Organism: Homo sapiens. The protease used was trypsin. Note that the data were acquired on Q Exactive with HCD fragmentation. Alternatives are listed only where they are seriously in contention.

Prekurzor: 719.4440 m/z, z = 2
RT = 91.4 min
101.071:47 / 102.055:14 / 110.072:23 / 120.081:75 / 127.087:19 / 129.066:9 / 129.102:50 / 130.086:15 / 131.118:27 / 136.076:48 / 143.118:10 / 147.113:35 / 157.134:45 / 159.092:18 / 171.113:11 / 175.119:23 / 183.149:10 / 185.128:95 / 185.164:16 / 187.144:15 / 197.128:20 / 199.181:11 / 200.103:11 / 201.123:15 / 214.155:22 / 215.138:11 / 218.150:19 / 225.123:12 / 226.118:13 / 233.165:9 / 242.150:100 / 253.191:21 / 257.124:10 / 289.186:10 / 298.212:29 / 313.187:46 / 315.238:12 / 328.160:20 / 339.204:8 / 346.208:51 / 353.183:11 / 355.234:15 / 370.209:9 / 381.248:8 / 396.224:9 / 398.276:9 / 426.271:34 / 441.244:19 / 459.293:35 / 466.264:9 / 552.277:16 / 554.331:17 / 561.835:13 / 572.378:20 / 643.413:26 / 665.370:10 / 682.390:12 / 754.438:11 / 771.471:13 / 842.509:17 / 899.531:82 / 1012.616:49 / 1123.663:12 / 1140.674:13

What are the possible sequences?
1. LAIQLGAQALLGAAK (confidence 0.99)

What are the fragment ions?
imm. Q at 101.071; internal-GA at 129.066; y1-H2O at 129.102; y1-NH3 at 130.086; internal-LG-CO at 143.118; y1 at 147.113; a2 at 157.134; internal-LG at 171.113; b2 at 185.128; internal-AQ at 200.103; y2-NH3 at 201.123; internal-IQ-CO at 214.155; y2 at 218.150; internal-IQ at 242.150; internal-GAQ at 257.124; y3 at 289.186; b3 at 298.212; internal-AIQ at 313.187; internal-GAQA at 328.160; y4 at 346.208; internal-IQL at 355.234; internal-QLGA at 370.209; a4 at 398.276; b4 at 426.271; y5 at 459.293; y6 at 572.378; y7 at 643.413; y8-NH3 at 754.438; y8 at 771.471; y9 at 842.509; y10 at 899.531; y11 at 1012.616; y12 at 1140.674

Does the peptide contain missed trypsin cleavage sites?
No, none.

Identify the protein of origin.
Pyrroline-5-carboxylate reductase 2 (PYCR2, Q96C36), residues 201 to 215.

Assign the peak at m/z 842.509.
m/z 842.509: y9, the last 9 residues (AQALLGAAK), charge 1+.